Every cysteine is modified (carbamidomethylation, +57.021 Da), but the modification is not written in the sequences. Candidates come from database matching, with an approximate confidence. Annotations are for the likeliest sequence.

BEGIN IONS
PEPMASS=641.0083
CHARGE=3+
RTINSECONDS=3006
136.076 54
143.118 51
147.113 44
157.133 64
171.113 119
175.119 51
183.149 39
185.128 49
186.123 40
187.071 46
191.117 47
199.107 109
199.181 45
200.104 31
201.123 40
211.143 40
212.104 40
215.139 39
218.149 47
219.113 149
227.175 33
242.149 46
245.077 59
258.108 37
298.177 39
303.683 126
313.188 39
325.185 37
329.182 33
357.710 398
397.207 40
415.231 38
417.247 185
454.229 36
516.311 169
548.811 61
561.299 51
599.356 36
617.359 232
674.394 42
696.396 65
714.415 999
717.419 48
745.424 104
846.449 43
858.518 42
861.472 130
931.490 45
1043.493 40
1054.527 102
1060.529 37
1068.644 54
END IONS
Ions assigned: [(714.415, "y7"), (357.710, "y7++"), (617.359, "y6"), (417.247, "y4"), (516.311, "y5"), (219.113, "b2"), (861.472, "y8"), (171.113, "int VA"), (199.107, "int PT"), (745.424, "b7"), (696.396, "y7-H2O"), (157.133, "int AL-CO"), (245.077, "int DE"), (561.299, "b5"), (143.118, "int VA-CO"), (185.128, "int AL"), (191.117, "a2"), (218.149, "y2"), (242.149, "int LQ"), (187.071, "int AD"), (931.490, "b9"), (147.113, "y1"), (674.394, "b6"), (1043.493, "b10-NH3"), (201.123, "y2-NH3"), (215.139, "int TL"), (313.188, "int ALQ"), (298.177, "int PTV"), (258.108, "int AAD"), (1060.529, "b10"), (599.356, "y6-H2O"), (329.182, "y3-NH3"), (200.104, "int AQ")]
Call: FALQTLAADEFPTVAQAK - 99%
Modified residues: none | Molecular formula: C88H137N21O27 | Calculated monoisotopic mass: 1919.9993 Da | Error: +2.0 ppm | Matched intensity: 79% | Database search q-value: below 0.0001 | Precursor neutral mass: 1920.003 Da | Stretches of unproven order: F1-A2, L3-T5, A8-D9, A15-Q16

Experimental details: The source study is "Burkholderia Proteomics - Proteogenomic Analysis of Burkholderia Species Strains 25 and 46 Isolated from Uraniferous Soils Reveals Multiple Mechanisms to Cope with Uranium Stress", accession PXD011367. Origin (species): Burkholderia sp. H5.7(2011). Experimental condition: strain: SRS-46; genome: SAMN08567954; material: cells; treatment: uranyl nitrate; dose: 1000 µM uranium; time: 1 day; medium: 4 M medium with 0.04% yeast extract. Proteins were cut into peptides with trypsin. Instrument used: Q Exactive.